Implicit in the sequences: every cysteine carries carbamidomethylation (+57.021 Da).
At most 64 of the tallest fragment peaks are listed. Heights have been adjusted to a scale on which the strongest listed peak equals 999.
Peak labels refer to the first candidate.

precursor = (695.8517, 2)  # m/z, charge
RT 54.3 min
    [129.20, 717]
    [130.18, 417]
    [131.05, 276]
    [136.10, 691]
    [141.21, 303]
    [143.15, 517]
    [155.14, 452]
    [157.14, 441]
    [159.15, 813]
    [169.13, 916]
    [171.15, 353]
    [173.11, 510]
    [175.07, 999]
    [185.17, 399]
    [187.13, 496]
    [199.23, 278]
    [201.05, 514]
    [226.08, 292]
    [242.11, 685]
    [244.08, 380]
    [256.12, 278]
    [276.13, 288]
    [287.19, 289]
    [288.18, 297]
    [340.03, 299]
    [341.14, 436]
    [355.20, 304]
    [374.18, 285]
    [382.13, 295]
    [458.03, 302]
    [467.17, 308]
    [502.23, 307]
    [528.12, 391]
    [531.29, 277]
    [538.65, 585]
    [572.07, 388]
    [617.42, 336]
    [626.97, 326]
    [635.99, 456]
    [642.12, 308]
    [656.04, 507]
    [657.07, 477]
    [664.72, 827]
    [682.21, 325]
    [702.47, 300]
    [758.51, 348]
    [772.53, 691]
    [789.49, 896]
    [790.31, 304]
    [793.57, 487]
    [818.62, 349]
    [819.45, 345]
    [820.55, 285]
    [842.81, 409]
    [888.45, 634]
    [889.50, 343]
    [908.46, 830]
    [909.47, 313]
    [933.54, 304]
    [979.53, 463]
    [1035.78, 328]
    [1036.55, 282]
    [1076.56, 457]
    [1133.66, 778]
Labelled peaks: y1 (175.07) | y7 (793.57) | y8 (908.46) | y9 (979.53) | y10 (1076.56) | y11 (1133.66) | b2 (159.15) | y1-H2O (157.14) | a4 (287.19) | y8 isotope (909.47)
Peptide matches: {"ASVGPADEGATIFR": "confident, 99%"}
Modifications: none; Molecular formula: C60H95N17O21; Calculated monoisotopic mass: 1389.6888 Da; Bond coverage: 7 of 13; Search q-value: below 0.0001; Taxon: Mycolicibacterium smegmatis; Precursor neutral mass: 1389.689 Da

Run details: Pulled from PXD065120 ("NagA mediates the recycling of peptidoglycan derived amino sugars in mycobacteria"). Source species: Mycolicibacterium smegmatis. The sample: material: whole cells; medium: Middlebrook 7H9; time: mid-exponential phase (OD600 0.8); genotype: wild type. The enzyme used for digestion was trypsin. Instrument: Orbitrap Fusion. Fragment tolerance: 0.5 m/z.